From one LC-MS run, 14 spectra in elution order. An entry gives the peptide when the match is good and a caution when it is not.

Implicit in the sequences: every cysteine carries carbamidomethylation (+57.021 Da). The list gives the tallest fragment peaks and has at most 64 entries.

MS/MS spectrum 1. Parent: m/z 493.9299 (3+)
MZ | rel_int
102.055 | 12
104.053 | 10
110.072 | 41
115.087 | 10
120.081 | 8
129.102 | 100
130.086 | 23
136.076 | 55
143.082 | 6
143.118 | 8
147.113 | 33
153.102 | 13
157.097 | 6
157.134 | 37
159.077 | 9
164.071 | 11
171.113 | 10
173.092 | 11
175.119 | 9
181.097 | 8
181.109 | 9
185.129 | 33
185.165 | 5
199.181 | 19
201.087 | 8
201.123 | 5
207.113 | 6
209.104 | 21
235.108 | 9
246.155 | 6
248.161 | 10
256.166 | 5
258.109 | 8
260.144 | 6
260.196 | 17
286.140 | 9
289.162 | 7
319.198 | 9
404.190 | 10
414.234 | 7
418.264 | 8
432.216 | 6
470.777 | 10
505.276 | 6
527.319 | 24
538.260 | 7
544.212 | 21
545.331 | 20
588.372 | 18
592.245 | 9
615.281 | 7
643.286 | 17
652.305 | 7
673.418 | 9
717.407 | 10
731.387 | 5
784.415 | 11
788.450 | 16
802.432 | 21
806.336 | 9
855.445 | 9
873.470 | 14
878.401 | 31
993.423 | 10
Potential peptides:
1. HAYGDVYKGVEIK isolated at M+1: 0.99
Calculated monoisotopic mass: 1477.7565 Da
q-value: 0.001
Fragment matches: 102.06 [immonium E] | 110.07 [immonium H] | 129.10 [y1-H2O+] | 130.09 [y1-NH3+] | 136.08 [immonium Y] | 147.11 [y1+] | 181.11 [a2+] | 209.10 [b2+] | 260.20 [y2+] | 286.14 [int. GVE] | 414.23 [int. KGVE] | 527.32 [y5-H2O+] | 544.21 [b5+] | 545.33 [y5+] | 643.29 [b6+] | 673.42 [y6+] | 806.34 [b7+]

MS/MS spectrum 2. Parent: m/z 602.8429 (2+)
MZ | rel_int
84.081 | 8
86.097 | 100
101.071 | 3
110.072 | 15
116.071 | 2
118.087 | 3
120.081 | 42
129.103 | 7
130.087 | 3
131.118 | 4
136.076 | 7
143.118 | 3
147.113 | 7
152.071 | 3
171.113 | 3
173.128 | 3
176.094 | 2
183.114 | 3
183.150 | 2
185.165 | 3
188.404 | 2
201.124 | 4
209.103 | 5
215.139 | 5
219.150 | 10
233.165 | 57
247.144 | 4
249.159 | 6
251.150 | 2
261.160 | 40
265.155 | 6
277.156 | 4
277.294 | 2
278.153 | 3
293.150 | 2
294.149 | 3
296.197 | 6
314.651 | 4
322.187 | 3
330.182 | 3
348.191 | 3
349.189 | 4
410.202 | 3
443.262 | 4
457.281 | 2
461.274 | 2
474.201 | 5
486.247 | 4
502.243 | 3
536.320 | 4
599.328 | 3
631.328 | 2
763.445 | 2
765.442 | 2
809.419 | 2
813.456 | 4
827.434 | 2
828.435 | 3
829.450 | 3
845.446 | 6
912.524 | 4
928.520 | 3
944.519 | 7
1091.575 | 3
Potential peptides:
1. IFVTLLH[+15.9949]AM[+15.9949]K: 0.45
Fragment matches: 84.08 [immonium K-NH3] | 86.10 [immonium L/I] | 110.07 [immonium H] | 120.08 [immonium F] | 129.10 [y1-H2O+] | 130.09 [y1-NH3+] | 147.11 [y1+] | 173.13 [int. VT-CO] | 183.11 [int. VT-H2O] | 201.12 [int. VT] | 215.14 [int. TL] | 219.15 [int. FV-CO] | 233.17 [a2+] | 247.14 [int. FV] | 261.16 [b2+] | 294.15 [y2+] | 330.18 [int. FVT-H2O] | 348.19 [int. FVT] | 443.26 [b4-H2O+] | 461.27 [b4+] | 631.33 [y5+] | 827.43 [y7-H2O+] | 828.44 [y7-NH3+] | 845.45 [y7+] | 944.52 [y8+] | 1091.58 [y9+]

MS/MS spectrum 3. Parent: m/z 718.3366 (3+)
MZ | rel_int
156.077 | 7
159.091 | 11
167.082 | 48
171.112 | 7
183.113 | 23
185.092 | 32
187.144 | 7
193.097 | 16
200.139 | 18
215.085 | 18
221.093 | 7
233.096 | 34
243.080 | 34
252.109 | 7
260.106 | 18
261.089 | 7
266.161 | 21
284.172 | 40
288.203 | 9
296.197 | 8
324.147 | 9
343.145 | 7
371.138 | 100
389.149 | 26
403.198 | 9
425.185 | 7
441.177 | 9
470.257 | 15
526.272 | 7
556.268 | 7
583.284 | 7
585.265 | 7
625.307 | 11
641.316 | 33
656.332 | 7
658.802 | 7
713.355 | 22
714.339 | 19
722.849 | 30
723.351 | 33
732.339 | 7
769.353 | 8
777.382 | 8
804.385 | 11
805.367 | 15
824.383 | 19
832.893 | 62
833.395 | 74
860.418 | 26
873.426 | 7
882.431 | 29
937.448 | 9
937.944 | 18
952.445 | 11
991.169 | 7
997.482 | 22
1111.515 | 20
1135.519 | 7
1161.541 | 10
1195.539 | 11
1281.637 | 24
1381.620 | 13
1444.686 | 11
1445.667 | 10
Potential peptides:
1. EMQVGYYGLNHFGWWHK isolated at M+1: 0.99
Calculated monoisotopic mass: 2150.9785 Da
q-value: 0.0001
Fragment matches: 159.09 [immonium W] | 171.11 [int. GL] | 193.10 [int. GY-CO] | 221.09 [int. GY] | 233.10 [a2+] | 243.08 [b2-H2O+] | 252.11 [int. NH] | 260.11 [int. MQ] | 261.09 [b2+] | 266.16 [y2-H2O+] | 284.17 [y2+] | 324.15 [int. WH] | 371.14 [b3-H2O+] | 389.15 [b3+] | 441.18 [int. GYYG] | 470.26 [y3+] | 556.27 [y8++] | 641.32 [y10++] | 656.33 [y4+] | 713.36 [y5+] | 714.34 [y11-NH3++] | 722.85 [y11++] | 723.35 [y11++ 13C] | 804.39 [y12++] | 824.38 [y13-NH3++] | 832.89 [y13++] | 833.40 [y13++ 13C] | 860.42 [y6+] | 882.43 [y14++] | 937.94 [y15-NH3++] | 997.48 [y7+] | 1111.52 [y8+] | 1281.64 [y10+] | 1444.69 [y11+]

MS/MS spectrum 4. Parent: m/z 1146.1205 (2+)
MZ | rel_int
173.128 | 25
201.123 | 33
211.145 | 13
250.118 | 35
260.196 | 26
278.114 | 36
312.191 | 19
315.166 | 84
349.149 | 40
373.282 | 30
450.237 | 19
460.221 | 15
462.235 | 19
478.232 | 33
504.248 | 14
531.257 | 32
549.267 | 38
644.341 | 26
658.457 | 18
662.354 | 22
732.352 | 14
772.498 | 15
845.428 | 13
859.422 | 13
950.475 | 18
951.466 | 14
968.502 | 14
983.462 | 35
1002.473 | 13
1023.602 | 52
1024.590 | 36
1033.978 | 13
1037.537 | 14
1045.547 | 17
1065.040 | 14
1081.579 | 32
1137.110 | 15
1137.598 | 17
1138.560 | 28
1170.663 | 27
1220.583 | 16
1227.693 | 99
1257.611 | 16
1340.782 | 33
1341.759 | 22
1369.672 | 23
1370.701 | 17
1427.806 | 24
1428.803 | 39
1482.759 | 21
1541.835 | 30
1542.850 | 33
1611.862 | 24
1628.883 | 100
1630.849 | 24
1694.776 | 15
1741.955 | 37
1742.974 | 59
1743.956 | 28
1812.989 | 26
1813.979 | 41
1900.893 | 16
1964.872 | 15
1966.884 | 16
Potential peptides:
1. TVNYALSNSLGFGGHNATLLIK isolated at M+1: 0.99
Calculated monoisotopic mass: 2289.2117 Da
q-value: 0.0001
Fragment matches: 173.13 [a2+] | 201.12 [b2+] | 250.12 [int. NY-CO] | 260.20 [y2+] | 278.11 [int. NY] | 315.17 [b3+] | 349.15 [int. NYA] | 373.28 [y3+] | 450.24 [a4+] | 460.22 [b4-H2O+] | 462.24 [int. NYAL] | 478.23 [b4+] | 531.26 [b5-H2O+] | 549.27 [b5+] | 644.34 [b6-H2O+] | 658.46 [y6+] | 662.35 [b6+] | 732.35 [b7-NH3+] | 772.50 [y7+] | 845.43 [b8-H2O+] | 950.48 [b9+] | 1023.60 [y10+] | 1045.55 [y20++] | 1137.11 [parent-NH3++] | 1170.66 [y11+] | 1227.69 [y12+] | 1340.78 [y13+] | 1427.81 [y14+] | 1428.80 [y14+ 13C] | 1541.84 [y15+] | 1542.85 [y15+ 13C] | 1611.86 [y16-NH3+] | 1628.88 [y16+] | 1741.96 [y17+] | 1812.99 [y18+] | 1813.98 [y18+ 13C] | 1900.89 [b19-NH3+]

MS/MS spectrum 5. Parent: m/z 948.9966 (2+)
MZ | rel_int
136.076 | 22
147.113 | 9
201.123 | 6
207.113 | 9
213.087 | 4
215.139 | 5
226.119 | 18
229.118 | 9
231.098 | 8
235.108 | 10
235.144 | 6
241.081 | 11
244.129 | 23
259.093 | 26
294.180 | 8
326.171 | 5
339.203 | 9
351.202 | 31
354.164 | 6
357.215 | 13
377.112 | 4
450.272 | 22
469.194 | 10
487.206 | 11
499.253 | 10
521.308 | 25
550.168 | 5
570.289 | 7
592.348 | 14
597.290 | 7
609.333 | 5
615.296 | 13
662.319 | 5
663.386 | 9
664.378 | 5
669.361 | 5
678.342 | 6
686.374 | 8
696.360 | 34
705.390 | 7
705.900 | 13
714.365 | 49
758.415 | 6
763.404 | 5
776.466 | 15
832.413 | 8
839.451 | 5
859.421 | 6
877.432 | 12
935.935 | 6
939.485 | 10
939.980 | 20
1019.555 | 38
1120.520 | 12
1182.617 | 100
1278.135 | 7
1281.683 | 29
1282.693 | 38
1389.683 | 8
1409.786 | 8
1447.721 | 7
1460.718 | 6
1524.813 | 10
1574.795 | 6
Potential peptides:
1. EELDKVYAGDIAAAVGFK isolated at M+1: 0.99
Calculated monoisotopic mass: 1894.9676 Da
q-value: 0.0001
Fragment matches: 136.08 [immonium Y] | 147.11 [y1+] | 201.12 [int. LD-CO] | 207.11 [int. YA-CO] | 229.12 [int. LD] | 231.10 [a2+] | 235.11 [int. YA] | 241.08 [b2-H2O+] | 244.13 [int. DK] | 259.09 [b2+] | 294.18 [y2+] | 351.20 [y3+] | 354.16 [b3-H2O+] | 357.22 [int. LDK] | 450.27 [y4+] | 469.19 [b4-H2O+] | 487.21 [b4+] | 521.31 [y5+] | 592.35 [y6+] | 597.29 [b5-H2O+] | 615.30 [b5+] | 663.39 [y7+] | 686.37 [a6+] | 696.36 [b6-H2O+] | 705.39 [y14++] | 714.37 [b6+] | 776.47 [y8+] | 859.42 [b7-H2O+] | 877.43 [b7+] | 939.49 [parent-H2O++] | 939.98 [parent-NH3++] | 1019.56 [y11+] | 1120.52 [b10+] | 1182.62 [y12+] | 1281.68 [y13+] | 1282.69 [y13+ 13C] | 1409.79 [y14+] | 1524.81 [y15+]

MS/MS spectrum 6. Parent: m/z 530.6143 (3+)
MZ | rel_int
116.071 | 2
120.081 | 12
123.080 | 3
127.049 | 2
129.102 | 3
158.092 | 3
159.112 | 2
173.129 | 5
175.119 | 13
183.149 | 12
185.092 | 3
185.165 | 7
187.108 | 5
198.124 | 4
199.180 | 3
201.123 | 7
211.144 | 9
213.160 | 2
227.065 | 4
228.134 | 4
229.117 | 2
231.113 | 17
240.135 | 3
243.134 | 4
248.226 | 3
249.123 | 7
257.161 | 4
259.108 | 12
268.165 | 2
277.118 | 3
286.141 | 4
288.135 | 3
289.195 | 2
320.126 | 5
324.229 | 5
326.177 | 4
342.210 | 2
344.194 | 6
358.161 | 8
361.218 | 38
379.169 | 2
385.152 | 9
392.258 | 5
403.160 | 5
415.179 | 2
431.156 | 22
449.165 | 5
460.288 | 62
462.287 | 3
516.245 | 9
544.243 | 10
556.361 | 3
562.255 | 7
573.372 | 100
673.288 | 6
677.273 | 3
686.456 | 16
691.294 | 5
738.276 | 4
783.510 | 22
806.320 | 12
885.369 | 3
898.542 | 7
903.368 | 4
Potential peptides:
1. EFGDLEDPLLVSVR isolated at M+1: 0.99
Calculated monoisotopic mass: 1587.8144 Da
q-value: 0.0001
Fragment matches: 120.08 [immonium F] | 158.09 [y1-NH3+] | 159.11 [int. VS-CO] | 175.12 [y1+] | 183.15 [int. PL-CO] | 185.17 [int. LV-CO] | 187.11 [int. VS] | 201.12 [int. DL-CO] | 211.14 [int. PL] | 213.16 [int. LV] | 229.12 [int. DL] | 243.13 [int. LE] | 249.12 [a2+] | 257.16 [y2-NH3+] | 259.11 [b2-H2O+] | 277.12 [b2+] | 286.14 [int. GDL] | 320.13 [int. FGD] | 324.23 [int. PLL] | 344.19 [y3-NH3+] | 358.16 [int. DLE] | 361.22 [y3+] | 392.26 [y7++] | 431.16 [b4-H2O+] | 449.17 [b4+] | 460.29 [y4+] | 544.24 [b5-H2O+] | 562.26 [b5+] | 573.37 [y5+] | 673.29 [b6-H2O+] | 686.46 [y6+] | 691.29 [b6+] | 783.51 [y7+] | 806.32 [b7+] | 885.37 [b8-H2O+] | 898.54 [y8+] | 903.37 [b8+]

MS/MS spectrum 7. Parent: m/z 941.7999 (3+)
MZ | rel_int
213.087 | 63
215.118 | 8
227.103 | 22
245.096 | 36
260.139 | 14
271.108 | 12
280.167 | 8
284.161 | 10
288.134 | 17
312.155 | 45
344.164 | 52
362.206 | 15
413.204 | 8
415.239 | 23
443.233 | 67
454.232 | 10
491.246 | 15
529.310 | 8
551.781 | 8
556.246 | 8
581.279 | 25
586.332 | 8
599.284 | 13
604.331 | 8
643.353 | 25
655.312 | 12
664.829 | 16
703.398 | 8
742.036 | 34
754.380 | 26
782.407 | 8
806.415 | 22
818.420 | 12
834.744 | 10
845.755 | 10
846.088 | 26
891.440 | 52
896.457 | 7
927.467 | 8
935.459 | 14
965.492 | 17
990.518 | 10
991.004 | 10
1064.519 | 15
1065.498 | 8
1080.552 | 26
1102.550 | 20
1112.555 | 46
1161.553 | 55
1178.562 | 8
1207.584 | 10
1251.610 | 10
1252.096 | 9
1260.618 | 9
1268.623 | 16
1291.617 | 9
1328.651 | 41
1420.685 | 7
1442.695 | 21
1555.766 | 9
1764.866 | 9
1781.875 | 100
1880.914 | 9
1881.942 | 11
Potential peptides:
1. WTPDVPM[+15.9949]VVPEINPEHFDVIESQK isolated at M+1: 0.85
2. WTPDVP[+15.9949]MVVPEINPEHFDVIESQK isolated at M+1: 0.10
Positional isomers that this scan does not fully resolve.
Calculated monoisotopic mass: 2821.3633 Da
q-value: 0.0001
Fragment matches, taking the likeliest candidate: 260.14 [a2+] | 288.13 [b2+] | 312.16 [int. PDV] | 344.16 [int. VPM[+15.9949]] | 362.21 [y3+] | 413.20 [int. TPDV] | 443.23 [int. VPM[+15.9949]V] | 454.23 [int. PEIN] | 491.25 [y4+] | 551.78 [y9++] | 556.25 [int. PDVPM[+15.9949]] | 581.28 [b5-H2O+] | 599.28 [b5+] | 604.33 [y5+] | 655.31 [int. PDVPM[+15.9949]V] | 664.83 [y11++] | 703.40 [y6+] | 818.42 [y7+] | 845.76 [y22+++] | 846.09 [y22+++ 13C] | 891.44 [y15++] | 935.46 [parent-H2O+++] | 965.49 [y8+] | 990.52 [y17++] | 1080.55 [y19-CH4SO++] | 1102.55 [y9+] | 1112.56 [y19++] | 1328.65 [y11+] | 1442.70 [y12+] | 1555.77 [y13+] | 1764.87 [y15-NH3+] | 1781.88 [y15+]

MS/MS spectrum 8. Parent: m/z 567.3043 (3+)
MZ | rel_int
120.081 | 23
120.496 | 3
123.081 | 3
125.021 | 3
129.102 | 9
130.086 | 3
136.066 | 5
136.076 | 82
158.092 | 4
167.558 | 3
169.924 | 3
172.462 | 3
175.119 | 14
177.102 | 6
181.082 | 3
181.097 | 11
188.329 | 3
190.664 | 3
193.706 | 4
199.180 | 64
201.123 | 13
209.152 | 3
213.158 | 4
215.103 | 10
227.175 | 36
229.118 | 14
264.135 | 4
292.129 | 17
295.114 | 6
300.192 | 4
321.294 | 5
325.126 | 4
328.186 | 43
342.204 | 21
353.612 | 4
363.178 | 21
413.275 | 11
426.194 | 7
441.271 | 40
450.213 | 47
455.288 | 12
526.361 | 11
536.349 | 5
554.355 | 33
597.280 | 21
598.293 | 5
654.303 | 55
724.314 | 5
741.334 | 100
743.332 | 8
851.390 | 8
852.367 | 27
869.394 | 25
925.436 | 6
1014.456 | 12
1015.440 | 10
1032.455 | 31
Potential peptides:
1. LIVDLIYQSGFSGMR isolated at M+1: 0.99
Calculated monoisotopic mass: 1697.8811 Da
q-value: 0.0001
Fragment matches: 120.08 [immonium F] | 136.08 [immonium Y] | 158.09 [y1-NH3+] | 175.12 [y1+] | 199.18 [a2+] | 201.12 [int. DL-CO] | 213.16 [int. IV] | 215.10 [int. VD] | 227.18 [b2+] | 229.12 [int. DL] | 264.14 [int. YQ-CO] | 292.13 [int. YQ] | 328.19 [int. IVD] | 342.20 [int. DLI] | 363.18 [y3+] | 413.28 [a4+] | 426.19 [y8-H2O++] | 441.27 [b4+] | 450.21 [y4+] | 526.36 [a5+] | 536.35 [b5-H2O+] | 554.36 [b5+] | 597.28 [y5+] | 654.30 [y6+] | 724.31 [y7-NH3+] | 741.33 [y7+] | 851.39 [y8-H2O+] | 852.37 [y8-NH3+] | 869.39 [y8+] | 1032.46 [y9+]

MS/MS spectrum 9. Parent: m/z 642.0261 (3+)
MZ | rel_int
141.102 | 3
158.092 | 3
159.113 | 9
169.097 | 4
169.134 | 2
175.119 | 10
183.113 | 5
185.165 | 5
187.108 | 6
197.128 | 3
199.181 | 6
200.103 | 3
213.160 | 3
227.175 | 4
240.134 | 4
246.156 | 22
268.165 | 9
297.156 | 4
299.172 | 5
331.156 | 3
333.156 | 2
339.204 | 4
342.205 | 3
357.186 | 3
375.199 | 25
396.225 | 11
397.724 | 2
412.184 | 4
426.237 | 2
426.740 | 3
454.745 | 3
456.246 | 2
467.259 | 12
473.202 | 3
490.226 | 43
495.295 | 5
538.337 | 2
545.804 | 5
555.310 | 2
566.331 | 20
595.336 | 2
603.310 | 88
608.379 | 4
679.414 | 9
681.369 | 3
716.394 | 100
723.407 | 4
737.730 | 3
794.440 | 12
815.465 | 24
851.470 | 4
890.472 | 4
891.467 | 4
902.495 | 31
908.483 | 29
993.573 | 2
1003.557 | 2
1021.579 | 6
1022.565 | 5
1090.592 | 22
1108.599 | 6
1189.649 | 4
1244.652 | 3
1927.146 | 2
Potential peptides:
1. APVAQVLDGGLSVIIDEAR isolated at M+1: 0.99
Calculated monoisotopic mass: 1922.0473 Da
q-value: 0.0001
Fragment matches: 141.10 [a2+] | 158.09 [y1-NH3+] | 159.11 [int. SV-CO] | 169.10 [b2+] | 169.13 [int. PV-CO] | 175.12 [y1+] | 185.17 [int. VL-CO] | 187.11 [int. SV] | 197.13 [int. PV] | 199.18 [int. II-CO] | 200.10 [int. AQ] | 213.16 [int. VL] | 227.18 [int. II] | 246.16 [y2+] | 268.17 [b3+] | 299.17 [int. VAQ] | 339.20 [b4+] | 342.21 [int. IID] | 357.19 [y3-H2O+] | 375.20 [y3+] | 396.23 [int. PVAQ] | 456.25 [int. QVLD] | 467.26 [b5+] | 473.20 [y4-NH3+] | 490.23 [y4+] | 495.30 [int. PVAQV] | 538.34 [a6+] | 566.33 [b6+] | 603.31 [y5+] | 608.38 [int. PVAQVL] | 679.41 [b7+] | 716.39 [y6+] | 794.44 [b8+] | 815.47 [y7+] | 851.47 [b9+] | 890.47 [b10-H2O+] | 902.50 [y8+] | 908.48 [b10+] | 1003.56 [b11-H2O+] | 1090.59 [b12-H2O+] | 1108.60 [b12+] | 1189.65 [b13-H2O+] | 1244.65 [y12+]

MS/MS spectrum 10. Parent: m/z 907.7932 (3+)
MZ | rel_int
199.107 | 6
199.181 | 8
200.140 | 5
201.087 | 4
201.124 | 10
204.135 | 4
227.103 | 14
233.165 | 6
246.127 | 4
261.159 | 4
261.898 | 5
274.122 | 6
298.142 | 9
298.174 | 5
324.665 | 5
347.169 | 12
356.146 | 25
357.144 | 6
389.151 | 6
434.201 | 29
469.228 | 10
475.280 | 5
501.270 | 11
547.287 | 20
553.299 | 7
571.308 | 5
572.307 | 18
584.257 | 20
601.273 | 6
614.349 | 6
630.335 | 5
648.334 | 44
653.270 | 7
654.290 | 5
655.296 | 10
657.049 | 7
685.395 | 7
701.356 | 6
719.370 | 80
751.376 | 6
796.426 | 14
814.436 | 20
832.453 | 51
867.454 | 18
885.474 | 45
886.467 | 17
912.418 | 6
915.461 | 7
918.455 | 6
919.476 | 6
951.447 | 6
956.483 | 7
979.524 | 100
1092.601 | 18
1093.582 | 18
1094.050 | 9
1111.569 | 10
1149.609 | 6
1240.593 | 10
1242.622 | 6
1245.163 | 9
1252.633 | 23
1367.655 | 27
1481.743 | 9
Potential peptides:
1. EALKESGVAPEELDCIFLATLSGDR isolated at M+1: 0.99
Calculated monoisotopic mass: 2719.3375 Da
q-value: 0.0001
Fragment matches: 199.11 [int. PE-CO] | 201.09 [b2+] | 201.12 [int. LS] | 227.10 [int. PE] | 233.17 [int. IF-CO] | 246.13 [int. CI-CO] | 261.16 [int. IF] | 274.12 [int. CI] | 298.14 [int. APE] | 324.67 [y6++] | 347.17 [y3+] | 356.15 [int. PEE] | 389.15 [int. LDC] | 434.20 [y4+] | 469.23 [int. PEEL] | 547.29 [y5+] | 553.30 [b5-H2O+] | 571.31 [b5+] | 572.31 [b5+ 13C] | 584.26 [int. PEELD] | 648.33 [y6+] | 701.36 [y7-H2O+] | 719.37 [y7+] | 796.43 [b8-H2O+] | 814.44 [b8+] | 832.45 [y8+] | 867.45 [b9-H2O+] | 885.47 [b9+] | 918.46 [y16++] | 979.52 [y9+] | 1092.60 [y10+] | 1111.57 [b11+] | 1240.59 [b12+] | 1252.63 [y11+] | 1367.66 [y12+]

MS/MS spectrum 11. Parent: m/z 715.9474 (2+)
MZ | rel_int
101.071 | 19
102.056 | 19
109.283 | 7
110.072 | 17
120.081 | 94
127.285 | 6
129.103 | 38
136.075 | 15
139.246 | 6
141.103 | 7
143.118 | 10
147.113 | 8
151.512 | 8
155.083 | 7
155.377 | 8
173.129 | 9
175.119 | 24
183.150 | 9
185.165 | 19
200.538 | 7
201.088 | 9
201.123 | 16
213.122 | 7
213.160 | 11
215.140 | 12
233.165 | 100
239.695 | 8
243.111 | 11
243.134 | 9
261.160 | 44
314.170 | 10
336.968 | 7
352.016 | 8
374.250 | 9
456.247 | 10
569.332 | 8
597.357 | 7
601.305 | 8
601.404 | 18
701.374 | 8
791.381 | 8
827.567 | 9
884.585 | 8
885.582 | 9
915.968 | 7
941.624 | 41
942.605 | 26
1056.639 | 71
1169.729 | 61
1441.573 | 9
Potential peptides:
1. FIIDGGLLILTVR isolated at M+1: 0.99
Calculated monoisotopic mass: 1428.8704 Da
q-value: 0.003
Fragment matches: 120.08 [immonium F] | 173.13 [int. TV-CO] | 175.12 [y1+] | 201.12 [int. TV] | 215.14 [int. LT] | 233.17 [a2+] | 261.16 [b2+] | 374.25 [b3+] | 601.40 [y5+] | 827.57 [y7+] | 884.59 [y8+] | 885.58 [y8+ 13C] | 941.62 [y9+] | 1056.64 [y10+] | 1169.73 [y11+]

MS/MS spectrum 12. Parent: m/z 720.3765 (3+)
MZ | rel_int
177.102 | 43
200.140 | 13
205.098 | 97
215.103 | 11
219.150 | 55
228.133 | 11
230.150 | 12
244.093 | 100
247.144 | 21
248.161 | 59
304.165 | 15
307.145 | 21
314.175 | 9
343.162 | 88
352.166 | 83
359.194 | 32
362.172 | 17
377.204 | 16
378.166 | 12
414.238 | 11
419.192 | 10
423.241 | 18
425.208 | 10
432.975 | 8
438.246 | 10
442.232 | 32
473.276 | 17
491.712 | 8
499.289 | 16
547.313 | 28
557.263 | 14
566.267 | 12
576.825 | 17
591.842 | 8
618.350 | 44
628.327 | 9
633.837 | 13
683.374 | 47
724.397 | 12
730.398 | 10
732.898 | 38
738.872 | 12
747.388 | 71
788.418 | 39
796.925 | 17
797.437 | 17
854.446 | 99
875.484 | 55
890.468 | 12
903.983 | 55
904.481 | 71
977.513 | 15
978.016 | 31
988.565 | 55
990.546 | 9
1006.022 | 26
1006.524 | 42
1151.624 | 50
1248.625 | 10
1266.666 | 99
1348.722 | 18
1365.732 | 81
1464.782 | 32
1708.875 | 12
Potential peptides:
1. FGFVDQVVDYLKEAGIETK isolated at M+1: 0.99
Calculated monoisotopic mass: 2157.0994 Da
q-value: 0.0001
Fragment matches: 177.10 [a2+] | 200.14 [int. QV-CO] | 205.10 [b2+] | 215.10 [int. VD] | 219.15 [int. FV-CO] | 228.13 [int. QV] | 230.15 [y2-H2O+] | 244.09 [int. DQ] | 247.14 [int. FV] | 248.16 [y2+] | 304.17 [int. GFV] | 314.18 [int. VVD] | 343.16 [int. VDQ] | 352.17 [b3+] | 359.19 [y3-H2O+] | 362.17 [int. FVD] | 377.20 [y3+] | 378.17 [int. VDY] | 419.19 [int. GFVD] | 438.25 [y8++] | 442.23 [int. VDQV] | 547.31 [y5+] | 566.27 [b5+] | 618.35 [y6+] | 633.84 [y11++] | 683.37 [y12++] | 724.40 [y13-NH3++] | 732.90 [y13++] | 747.39 [y7+] | 788.42 [y14-NH3++] | 796.93 [y14++] | 854.45 [y15++] | 875.48 [y8+] | 903.98 [y16++] | 904.48 [y16++ 13C] | 977.51 [y17++] | 978.02 [y17++ 13C] | 988.57 [y9+] | 1006.02 [y18++] | 1006.52 [y18++ 13C] | 1151.62 [y10+] | 1248.63 [y11-H2O+] | 1266.67 [y11+] | 1348.72 [y12-NH3+] | 1365.73 [y12+] | 1464.78 [y13+]

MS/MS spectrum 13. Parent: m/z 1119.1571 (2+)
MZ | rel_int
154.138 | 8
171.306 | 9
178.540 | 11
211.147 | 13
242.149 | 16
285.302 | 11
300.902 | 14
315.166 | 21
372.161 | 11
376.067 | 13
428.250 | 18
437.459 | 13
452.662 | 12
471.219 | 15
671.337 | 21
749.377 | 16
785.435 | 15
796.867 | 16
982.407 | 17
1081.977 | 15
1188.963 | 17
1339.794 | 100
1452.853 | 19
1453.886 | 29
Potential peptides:
1. ISNIQDILPILEQIVQSGKK isolated at M+1: 0.90
Calculated monoisotopic mass: 2235.2838 Da
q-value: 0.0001
Fragment matches: 315.17 [b3+] | 428.25 [b4+] | 471.22 [int. NIQD] | 671.34 [b6+] | 1339.79 [y12+]

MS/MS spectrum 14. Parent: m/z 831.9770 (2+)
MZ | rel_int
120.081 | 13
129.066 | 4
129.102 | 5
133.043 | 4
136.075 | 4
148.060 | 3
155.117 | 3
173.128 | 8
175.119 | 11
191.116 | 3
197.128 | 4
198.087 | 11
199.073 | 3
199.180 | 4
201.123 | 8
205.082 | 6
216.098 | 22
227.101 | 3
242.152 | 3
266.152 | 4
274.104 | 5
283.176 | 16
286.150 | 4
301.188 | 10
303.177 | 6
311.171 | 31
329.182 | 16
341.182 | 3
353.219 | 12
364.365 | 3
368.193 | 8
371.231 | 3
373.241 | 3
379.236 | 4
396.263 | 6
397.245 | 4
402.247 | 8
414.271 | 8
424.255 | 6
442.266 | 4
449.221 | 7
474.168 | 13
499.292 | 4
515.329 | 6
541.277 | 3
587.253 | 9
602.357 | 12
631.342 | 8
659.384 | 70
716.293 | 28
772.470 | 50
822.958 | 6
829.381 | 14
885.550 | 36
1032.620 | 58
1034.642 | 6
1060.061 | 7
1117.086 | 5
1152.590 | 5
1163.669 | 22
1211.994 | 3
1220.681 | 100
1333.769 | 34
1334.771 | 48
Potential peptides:
1. GASILGMFILGSLVQR isolated at M+1: 0.99
Calculated monoisotopic mass: 1660.9334 Da
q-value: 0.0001
Fragment matches: 120.08 [immonium F] | 129.07 [b2+] | 173.13 [int. SI-CO] | 175.12 [y1+] | 198.09 [b3-H2O+] | 201.12 [int. SI] | 216.10 [b3+] | 286.15 [y2-NH3+] | 301.19 [a4+] | 303.18 [y2+] | 311.17 [b4-H2O+] | 329.18 [b4+] | 371.23 [int. SILG] | 402.25 [y3+] | 414.27 [a5+] | 424.26 [b5-H2O+] | 442.27 [b5+] | 449.22 [int. LGMF] | 499.29 [b6+] | 515.33 [y4+] | 602.36 [y5+] | 659.38 [y6+] | 772.47 [y7+] | 822.96 [parent-NH3++] | 885.55 [y8+] | 1032.62 [y9+] | 1163.67 [y10+] | 1220.68 [y11+] | 1333.77 [y12+] | 1334.77 [y12+ 13C]

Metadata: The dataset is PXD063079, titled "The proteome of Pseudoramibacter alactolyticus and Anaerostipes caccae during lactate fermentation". Organisms in this study: Anaerostipes caccae and Pseudoramibacter alactolyticus. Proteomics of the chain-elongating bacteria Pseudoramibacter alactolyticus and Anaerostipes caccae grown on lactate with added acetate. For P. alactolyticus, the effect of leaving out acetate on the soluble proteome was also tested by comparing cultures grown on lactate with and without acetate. Sample conditions: material: cells; time: mid-exponential phase. Proteolysis: trypsin. The spectra come from Q Exactive, and fragmentation was by HCD.